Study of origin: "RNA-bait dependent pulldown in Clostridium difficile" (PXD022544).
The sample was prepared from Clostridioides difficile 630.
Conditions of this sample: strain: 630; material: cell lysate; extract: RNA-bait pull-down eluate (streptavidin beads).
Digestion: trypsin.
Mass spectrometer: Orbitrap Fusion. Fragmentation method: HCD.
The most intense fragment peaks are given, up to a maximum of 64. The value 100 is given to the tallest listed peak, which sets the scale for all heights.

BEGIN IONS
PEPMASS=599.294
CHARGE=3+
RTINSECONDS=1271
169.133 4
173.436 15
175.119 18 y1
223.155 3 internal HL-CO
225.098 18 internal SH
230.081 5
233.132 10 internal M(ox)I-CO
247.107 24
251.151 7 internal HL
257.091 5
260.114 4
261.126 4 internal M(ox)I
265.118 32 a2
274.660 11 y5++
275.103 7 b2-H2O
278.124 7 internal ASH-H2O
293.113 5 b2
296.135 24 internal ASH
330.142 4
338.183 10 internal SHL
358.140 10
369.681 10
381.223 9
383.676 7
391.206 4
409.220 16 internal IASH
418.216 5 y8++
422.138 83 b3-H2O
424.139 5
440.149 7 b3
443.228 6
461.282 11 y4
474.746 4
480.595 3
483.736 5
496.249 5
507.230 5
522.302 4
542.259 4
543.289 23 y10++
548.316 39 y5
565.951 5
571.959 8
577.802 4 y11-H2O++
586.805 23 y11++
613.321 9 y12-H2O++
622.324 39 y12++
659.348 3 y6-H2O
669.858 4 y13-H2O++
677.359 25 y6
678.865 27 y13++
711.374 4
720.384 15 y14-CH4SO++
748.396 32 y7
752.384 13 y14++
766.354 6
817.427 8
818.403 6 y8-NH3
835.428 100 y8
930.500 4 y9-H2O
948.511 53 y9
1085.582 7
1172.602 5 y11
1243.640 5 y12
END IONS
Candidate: EYM(ox)IASHLSAESGTKR
Est. probability: 99%
Competing matches: none
Molecular formula: C75H122N22O27S; Backbone bonds with an ion: 12 of 15; Protein's organism: Clostridioides difficile; Measured neutral mass: 1794.860 Da; Residues whose order the peaks leave open: E1-Y2, G13-K15